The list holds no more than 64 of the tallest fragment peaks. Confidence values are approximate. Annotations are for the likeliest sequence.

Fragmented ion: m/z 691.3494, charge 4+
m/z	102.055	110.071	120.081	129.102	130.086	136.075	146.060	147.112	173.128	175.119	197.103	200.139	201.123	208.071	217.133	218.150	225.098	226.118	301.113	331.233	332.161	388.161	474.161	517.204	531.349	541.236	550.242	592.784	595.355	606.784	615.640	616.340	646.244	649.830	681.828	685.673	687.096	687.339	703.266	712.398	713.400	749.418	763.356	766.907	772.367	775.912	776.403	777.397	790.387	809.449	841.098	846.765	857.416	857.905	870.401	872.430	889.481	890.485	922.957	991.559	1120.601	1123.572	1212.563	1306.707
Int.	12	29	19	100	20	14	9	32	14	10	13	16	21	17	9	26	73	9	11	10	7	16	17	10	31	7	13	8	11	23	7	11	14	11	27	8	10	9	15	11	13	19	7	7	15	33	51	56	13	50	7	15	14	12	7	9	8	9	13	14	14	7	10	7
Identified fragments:
147.112  y(1) +K
218.150  y(2) +A
331.233  y(3) +L
531.349  y(5) +SL
749.418  y(6) +W[Dioxidation]
991.559  y(8) +NK
1120.601  y(9) +E
1306.707  y(11) +SV
775.912  y(13)++ +PF
889.481  y(15)++ +NL
846.765  y(22)+++
225.098  b(2) +SH
388.161  b(3) +Y
517.204  b(4) +E
646.244  b(5) +E
703.266  b(6) +G
550.242  b(10)++
1212.563  b(11) +L
606.784  b(11)++
772.367  b(14)++ +PFS
129.102  y(1)-H2O
130.086  y(1)-NH3
200.139  y(2)-H2O
201.123  y(2)-NH3
766.907  y(13)-H2O++
541.236  b(10)-H2O++
763.356  b(14)-H2O++
197.103  a(2)
687.096  precursor-NH3++++
332.161  internal PFS
102.055  immonium E
110.071  immonium H
120.081  immonium F
136.075  immonium Y
Matches: {"SHYEEGPGKNLPFSVENKW[Dioxidation]SLLAK": 0.90}
Explained intensity: 60% | Backbone bonds with an ion: 17 of 23 | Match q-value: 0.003 | Protein match: Cytochrome c oxidase subunit 7C, mitochondrial (COX7C, P15954) | Location: 17-40 | Protein's organism: Homo sapiens | Order not shown by the fragments: S1-H2, P7-K9, P12-F13, N17-K18, S20-L21

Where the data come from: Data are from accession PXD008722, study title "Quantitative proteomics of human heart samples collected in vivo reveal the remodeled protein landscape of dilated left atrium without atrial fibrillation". Species: Homo sapiens. Tissue homogenized, TCA precipitated, reduced/alkylated, Lys-C/trypsin in-solution digest, C18 SepPak desalting, high-pH reversed-phase prefractionation into 12 fractions; nano-LC C18 1 h gradient, Q Exactive HF, positive ESI, data-dependent Top12 HCD. Conditions of this sample: material: right atrium biopsy; clinical group: mitral valve regurgitation; fraction: 3. Proteolytic enzyme: trypsin. The technique used to fragment the peptides was HCD.